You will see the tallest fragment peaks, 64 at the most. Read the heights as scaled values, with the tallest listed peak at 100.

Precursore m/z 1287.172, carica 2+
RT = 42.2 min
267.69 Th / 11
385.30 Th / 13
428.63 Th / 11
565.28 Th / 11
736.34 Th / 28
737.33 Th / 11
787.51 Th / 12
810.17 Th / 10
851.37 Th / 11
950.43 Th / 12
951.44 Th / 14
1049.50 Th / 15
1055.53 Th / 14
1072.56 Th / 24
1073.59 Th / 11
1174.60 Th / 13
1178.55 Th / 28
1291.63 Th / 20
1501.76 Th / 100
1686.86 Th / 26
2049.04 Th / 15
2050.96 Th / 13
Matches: {"LLQGLTNFGQPIIEVVDGNFENR": "90%"}
Modifications: none; Elemental formula: C115H181N31O36; Calculated mass: 2572.3286 Da; Explained intensity: 66%; Backbone bonds with an ion: 10 of 22; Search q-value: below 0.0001; Protein match: SpoVR-like protein (MXAN_5828, Q1D058); Stretches of unproven order: L1-L5, T6-F8, G9-Q10, P11-I12, G18-N19, F20-R23
Fragment assignments: 1501.76 (y13); 736.34 (y6); 1178.55 (y10); 1686.86 (y15); 1291.63 (y11); 1049.50 (y9); 2049.04 (y18); 951.44 (y8 isotope); 950.43 (y8); 565.28 (y4); 851.37 (y7)

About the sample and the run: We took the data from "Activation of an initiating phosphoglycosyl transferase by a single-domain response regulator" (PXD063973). Species sampled: Myxococcus xanthus DK 1622. Digest: trypsin. MS instrument: Orbitrap Exploris 480 | fragmentation: HCD.